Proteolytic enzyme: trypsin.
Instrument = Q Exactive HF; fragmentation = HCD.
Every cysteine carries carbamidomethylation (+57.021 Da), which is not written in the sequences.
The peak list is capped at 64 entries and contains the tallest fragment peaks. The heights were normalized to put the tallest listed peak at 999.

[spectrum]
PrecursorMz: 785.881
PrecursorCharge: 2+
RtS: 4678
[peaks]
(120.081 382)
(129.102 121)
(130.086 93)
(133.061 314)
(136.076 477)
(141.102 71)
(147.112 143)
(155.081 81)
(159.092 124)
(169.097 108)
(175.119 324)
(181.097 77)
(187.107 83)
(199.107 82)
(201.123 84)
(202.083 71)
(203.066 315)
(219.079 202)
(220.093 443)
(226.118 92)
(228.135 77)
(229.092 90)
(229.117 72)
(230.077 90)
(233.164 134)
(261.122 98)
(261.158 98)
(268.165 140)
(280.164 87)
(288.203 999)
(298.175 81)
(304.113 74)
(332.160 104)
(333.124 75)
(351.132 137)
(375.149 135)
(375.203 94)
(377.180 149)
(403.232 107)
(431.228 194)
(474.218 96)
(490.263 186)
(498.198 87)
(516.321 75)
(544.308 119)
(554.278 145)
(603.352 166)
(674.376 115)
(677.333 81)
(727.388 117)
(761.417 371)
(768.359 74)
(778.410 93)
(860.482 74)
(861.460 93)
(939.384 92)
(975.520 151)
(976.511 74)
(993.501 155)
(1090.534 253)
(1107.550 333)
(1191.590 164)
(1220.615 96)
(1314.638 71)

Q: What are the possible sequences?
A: {"YPAVISFTNNIMSN": "very high"}

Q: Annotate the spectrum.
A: 133.061 is y1+, 220.093 is y2+, 351.132 is y3+, 261.122 is b2+, 332.160 is b3+, 431.228 is b4+, 544.308 is b5+, 778.410 is b7+, 993.501 is b9+, 1107.550 is b10+, 1220.615 is b11+, 202.083 is y2-H2O+, 203.066 is y2-NH3+, 333.124 is y3-H2O+, 861.460 is b8-H2O+, 1090.534 is b10-NH3+, 403.232 is a4+, 268.165 is internal PAV, 120.081 is immonium F, 136.076 is immonium Y